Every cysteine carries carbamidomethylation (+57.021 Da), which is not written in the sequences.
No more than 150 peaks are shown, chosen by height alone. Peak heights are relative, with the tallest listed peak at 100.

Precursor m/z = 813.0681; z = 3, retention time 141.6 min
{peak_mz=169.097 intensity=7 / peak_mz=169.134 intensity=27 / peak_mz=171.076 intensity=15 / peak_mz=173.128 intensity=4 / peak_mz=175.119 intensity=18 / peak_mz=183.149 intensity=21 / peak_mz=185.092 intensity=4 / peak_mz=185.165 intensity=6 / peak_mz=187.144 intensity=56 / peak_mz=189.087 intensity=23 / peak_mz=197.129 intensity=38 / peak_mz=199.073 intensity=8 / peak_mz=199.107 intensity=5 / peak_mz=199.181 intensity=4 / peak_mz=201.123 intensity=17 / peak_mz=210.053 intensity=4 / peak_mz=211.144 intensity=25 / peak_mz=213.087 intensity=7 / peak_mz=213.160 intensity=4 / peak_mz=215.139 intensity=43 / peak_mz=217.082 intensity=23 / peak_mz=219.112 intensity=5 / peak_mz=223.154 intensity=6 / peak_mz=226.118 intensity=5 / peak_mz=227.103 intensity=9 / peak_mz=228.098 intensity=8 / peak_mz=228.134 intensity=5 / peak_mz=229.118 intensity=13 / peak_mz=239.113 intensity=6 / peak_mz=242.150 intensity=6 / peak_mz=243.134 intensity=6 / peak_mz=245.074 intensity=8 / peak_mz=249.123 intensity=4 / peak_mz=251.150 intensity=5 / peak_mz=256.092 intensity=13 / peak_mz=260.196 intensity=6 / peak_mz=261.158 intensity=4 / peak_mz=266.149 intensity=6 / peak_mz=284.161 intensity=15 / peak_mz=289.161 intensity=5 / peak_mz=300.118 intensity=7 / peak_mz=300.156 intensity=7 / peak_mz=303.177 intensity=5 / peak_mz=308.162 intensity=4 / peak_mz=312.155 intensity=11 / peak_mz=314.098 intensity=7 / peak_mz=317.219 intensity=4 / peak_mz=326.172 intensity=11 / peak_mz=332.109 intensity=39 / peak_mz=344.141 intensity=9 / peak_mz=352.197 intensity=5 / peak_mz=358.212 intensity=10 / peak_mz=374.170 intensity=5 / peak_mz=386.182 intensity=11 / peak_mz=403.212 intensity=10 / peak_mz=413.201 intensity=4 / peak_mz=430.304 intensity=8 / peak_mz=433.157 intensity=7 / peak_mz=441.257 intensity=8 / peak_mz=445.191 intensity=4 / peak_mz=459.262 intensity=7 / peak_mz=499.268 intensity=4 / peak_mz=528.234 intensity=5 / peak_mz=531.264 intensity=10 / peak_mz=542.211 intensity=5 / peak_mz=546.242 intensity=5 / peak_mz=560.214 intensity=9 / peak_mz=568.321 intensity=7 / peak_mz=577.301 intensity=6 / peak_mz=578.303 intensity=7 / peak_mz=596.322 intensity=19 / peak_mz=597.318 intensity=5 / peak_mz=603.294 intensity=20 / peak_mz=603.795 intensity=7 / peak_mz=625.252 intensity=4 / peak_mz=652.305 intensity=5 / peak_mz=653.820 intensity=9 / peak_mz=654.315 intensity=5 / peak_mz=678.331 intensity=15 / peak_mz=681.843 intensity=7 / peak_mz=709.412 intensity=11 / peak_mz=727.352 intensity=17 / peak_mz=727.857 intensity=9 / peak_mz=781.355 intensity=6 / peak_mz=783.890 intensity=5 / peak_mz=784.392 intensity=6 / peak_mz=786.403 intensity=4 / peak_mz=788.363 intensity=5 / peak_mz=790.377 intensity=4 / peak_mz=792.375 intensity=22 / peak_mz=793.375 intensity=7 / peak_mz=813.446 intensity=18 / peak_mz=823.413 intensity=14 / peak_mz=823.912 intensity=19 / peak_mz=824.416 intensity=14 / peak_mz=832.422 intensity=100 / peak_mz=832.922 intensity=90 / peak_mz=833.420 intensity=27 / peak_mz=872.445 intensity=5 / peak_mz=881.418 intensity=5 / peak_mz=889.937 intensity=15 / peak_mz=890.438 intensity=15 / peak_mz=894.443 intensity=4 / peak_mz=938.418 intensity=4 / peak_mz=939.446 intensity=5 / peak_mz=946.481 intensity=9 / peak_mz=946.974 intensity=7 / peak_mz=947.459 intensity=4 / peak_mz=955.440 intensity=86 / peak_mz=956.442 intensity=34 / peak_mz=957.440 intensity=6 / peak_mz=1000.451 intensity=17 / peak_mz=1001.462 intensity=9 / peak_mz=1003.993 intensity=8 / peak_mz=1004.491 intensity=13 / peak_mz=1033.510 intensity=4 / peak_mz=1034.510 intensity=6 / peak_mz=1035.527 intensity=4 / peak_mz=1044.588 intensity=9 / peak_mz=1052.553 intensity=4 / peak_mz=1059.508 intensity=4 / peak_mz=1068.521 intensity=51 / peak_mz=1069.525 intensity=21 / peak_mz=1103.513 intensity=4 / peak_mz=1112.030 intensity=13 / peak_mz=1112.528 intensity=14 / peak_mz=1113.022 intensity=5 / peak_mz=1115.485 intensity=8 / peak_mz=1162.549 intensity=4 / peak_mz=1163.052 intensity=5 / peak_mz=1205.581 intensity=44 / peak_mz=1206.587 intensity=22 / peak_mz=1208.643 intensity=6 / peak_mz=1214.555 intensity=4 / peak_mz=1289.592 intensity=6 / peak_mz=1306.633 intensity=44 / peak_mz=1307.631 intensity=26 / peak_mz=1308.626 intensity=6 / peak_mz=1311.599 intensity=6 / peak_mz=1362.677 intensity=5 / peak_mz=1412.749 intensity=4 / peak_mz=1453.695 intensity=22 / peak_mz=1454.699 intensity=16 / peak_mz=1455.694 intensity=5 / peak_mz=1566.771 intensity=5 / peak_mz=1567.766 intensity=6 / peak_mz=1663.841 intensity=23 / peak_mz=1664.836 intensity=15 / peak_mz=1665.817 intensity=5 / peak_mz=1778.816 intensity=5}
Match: LTSEDLDPLFTHIYNFQNNR
Confidence: 99%
Mods: none
Chemical formula: C109H161N29O35
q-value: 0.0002
Protein match: Acyl-CoA dehydrogenase family member 11 (acds-10, O01590)
Protein positions: 57-76
Taxon: Caenorhabditis elegans
Observed mass: 2436.182 Da
Residues whose order the peaks leave open: S3-E4, Q17-N18
Ions assigned:
mz,ion
832.422,y13^2
832.922,y13^2 M+1
955.440,y7
187.144,a2
1068.521,y8
1205.581,y9
1306.633,y10
215.139,b2
332.109,internal SED
197.129,b2-18
956.442,y7 M+1
833.420,y13^2 M+2
1307.631,y10 M+1
211.144,internal PL
217.082,internal SE
189.087,internal TS
1663.841,y13
1453.695,y11
792.375,y6
1206.587,y9 M+1
183.149,internal PL-28
1069.525,y8 M+1
603.294,y9^2
823.912,y13-17^2
596.322,internal PLFTH
175.119,y1
727.352,y11^2
201.123,internal DL-28
1454.699,y11 M+1
890.438,y14^2 M+1
889.937,y14^2
678.331,y5
284.161,b3-18
171.076,internal TS-18
1664.836,y13 M+1
824.416,y13-17^2 M+1
1112.528,y18^2 M+1
823.413,b14^2
229.118,internal DL
1112.030,y18^2
1004.491,y16^2 M+1
386.182,y3-17
326.172,internal LDP
358.212,internal PLF
531.264,y4
946.481,y15^2
653.820,y10^2
727.857,y11^2 M+1
199.073,internal SE-18
1003.993,y16^2
603.795,y9^2 M+1
314.098,internal SED-18
213.087,internal DP
793.375,y6 M+1
433.157,internal TSED
459.262,internal PLFT
223.154,internal HI-28
957.440,y7 M+2
1289.592,y10-17
784.392,y12^2 M+1
239.113,internal TH
1308.626,y10 M+2
1567.766,y12 M+1
352.197,internal THI
528.234,b5-18
1566.771,y12
251.150,internal HI
1113.022,y18^2 M+2
783.890,y12^2
546.242,b5
289.161,y2
1455.694,y11 M+2
881.418,y14-17^2
1163.052,y19^2 M+1
249.123,internal FT
1059.508,y17-18^2
938.418,y7-17
1103.513,y18-17^2
185.092,internal DP-28
413.201,b4-18
261.158,internal LF
445.191,internal SEDL
499.268,internal LFTH
1162.549,y19^2

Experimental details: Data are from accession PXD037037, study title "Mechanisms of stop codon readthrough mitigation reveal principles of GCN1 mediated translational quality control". The study's record names Caenorhabditis elegans and Homo sapiens. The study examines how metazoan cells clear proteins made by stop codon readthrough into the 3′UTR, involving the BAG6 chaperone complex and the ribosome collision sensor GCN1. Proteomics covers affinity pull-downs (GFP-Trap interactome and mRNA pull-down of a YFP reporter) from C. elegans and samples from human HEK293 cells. The digesting enzyme was trypsin. Mass spectrometer: Q Exactive HF. Fragmentation method: HCD.